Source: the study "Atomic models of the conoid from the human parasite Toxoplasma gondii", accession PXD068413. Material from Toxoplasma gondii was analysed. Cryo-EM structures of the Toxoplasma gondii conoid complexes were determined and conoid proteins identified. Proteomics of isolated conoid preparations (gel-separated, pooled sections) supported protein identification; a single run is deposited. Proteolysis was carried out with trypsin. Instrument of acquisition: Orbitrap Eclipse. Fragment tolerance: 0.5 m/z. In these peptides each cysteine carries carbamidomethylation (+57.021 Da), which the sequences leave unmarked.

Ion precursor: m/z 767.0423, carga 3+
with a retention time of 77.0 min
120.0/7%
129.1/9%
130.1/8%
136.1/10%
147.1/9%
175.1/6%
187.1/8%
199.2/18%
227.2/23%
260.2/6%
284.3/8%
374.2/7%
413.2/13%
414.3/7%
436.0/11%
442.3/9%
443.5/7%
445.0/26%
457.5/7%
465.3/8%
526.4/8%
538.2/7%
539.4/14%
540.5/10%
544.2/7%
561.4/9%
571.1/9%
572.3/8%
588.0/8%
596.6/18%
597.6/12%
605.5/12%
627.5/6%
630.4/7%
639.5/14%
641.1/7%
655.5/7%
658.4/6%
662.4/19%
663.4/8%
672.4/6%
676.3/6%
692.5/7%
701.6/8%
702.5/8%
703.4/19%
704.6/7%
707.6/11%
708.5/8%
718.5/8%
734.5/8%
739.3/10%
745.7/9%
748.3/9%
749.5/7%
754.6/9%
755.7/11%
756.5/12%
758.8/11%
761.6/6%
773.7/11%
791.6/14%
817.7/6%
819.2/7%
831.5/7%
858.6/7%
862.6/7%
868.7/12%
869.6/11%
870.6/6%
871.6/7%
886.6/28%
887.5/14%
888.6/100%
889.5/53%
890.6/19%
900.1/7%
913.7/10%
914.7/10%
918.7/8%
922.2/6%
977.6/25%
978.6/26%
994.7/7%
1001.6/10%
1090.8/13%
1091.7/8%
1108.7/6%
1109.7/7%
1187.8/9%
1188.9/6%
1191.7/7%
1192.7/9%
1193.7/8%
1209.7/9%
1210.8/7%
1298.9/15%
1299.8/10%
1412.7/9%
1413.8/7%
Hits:
  VDKDAEDLPEGELPETSWLR | very high, 99%
Modified residues: none | Elemental formula: C100H155N25O37 | Theoretical neutral mass: 2298.1016 Da | Mass error: +1.5 ppm | Matched intensity: 33% | Species: Toxoplasma gondii | Precursor neutral mass: 2298.105 Da
Ions assigned: y1 at 175.1, y7++ at 445.0, y3-NH3 at 457.5, y4 at 561.4, a6 at 630.4, b6 at 658.4, y5 at 662.4, y5 isotope at 663.4, y12++ at 707.6, y19+++ at 734.5, b7-NH3 at 756.5, y6 at 791.6, a8 at 858.6, y7-NH3 at 871.6, b8 at 886.6, b8 isotope at 887.5, y7 at 888.6, y7 isotope at 889.5, b17++ at 913.7, y8 at 1001.6, y10 at 1187.8, y10 isotope at 1188.9